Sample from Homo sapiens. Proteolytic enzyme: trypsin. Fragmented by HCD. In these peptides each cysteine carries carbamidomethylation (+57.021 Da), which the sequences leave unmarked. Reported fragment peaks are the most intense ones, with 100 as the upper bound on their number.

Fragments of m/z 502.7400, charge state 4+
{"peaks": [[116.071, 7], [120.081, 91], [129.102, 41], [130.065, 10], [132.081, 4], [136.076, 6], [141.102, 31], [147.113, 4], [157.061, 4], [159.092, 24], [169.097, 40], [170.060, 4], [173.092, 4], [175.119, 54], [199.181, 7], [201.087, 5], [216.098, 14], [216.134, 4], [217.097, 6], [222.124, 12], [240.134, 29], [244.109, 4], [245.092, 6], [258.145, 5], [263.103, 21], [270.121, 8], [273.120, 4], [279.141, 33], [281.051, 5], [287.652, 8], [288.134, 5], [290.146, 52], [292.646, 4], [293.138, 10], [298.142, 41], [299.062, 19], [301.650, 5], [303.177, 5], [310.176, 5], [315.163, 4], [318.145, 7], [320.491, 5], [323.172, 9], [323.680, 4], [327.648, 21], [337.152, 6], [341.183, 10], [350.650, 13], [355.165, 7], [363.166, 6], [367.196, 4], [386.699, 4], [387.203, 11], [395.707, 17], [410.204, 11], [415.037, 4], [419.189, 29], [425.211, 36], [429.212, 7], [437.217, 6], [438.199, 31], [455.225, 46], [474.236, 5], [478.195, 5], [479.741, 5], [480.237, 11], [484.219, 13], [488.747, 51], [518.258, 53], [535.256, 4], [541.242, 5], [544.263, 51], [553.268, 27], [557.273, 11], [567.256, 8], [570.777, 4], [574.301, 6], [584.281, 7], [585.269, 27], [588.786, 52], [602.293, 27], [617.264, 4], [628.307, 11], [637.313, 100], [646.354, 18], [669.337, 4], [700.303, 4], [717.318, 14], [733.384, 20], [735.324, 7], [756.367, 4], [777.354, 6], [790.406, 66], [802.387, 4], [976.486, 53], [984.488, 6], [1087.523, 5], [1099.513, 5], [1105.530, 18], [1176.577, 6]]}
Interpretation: EKTNFDPAEWGSKVEDR
Posterior probability: 99%
Modifications: none
Chemical formula: C87H130N24O31
Share of listed intensity explained: 72%
Protein: Sperm surface protein Sp17 (SPA17, Q15506)
Protein positions: 51-67
Taxon: Homo sapiens
Neutral mass: 2006.931 Da
Assigned peaks: {"y1 +R": 175.119, "y2 +D": 290.146, "y3 +E": 419.189, "y4 +V": 518.258, "y5 +K": 646.354, "y5^2+": 323.680, "y6 +S": 733.384, "y6^2+": 367.196, "y7 +G": 790.406, "y7^2+": 395.707, "y8 +W": 976.486, "y8^2+": 488.747, "y9 +E": 1105.530, "y9^2+": 553.268, "y10^2+ +A": 588.786, "y11^2+ +P": 637.313, "y11^3+": 425.211, "b2 +EK": 258.145, "y2-NH3": 273.120, "y5-NH3^2+": 315.163, "y7-H2O^2+": 386.699, "y8-H2O^2+": 479.741, "y8-NH3^2+": 480.237, "y9-H2O": 1087.523, "y9-H2O^2+": 544.263, "y11-H2O^2+": 628.307, "b2-H2O": 240.134, "b3-H2O": 341.183, "b4-H2O": 455.225, "b5-H2O": 602.293, "b5-H2O^2+": 301.650, "b6-H2O": 717.318, "int(PA-CO)": 141.102, "int(PA)": 169.097, "int(AE-CO)": 173.092, "int(AE)": 201.087, "int(TN)": 216.098, "int(SK)": 216.134, "int(WG)": 244.109, "int(FD)": 263.103, "int(PAE)": 298.142, "int(TNF)": 363.166, "int(TNFD)": 478.195, "int(PAEW)": 484.219, "int(PAEWG)": 541.242, "imm(F)": 120.081, "imm(W)": 159.092}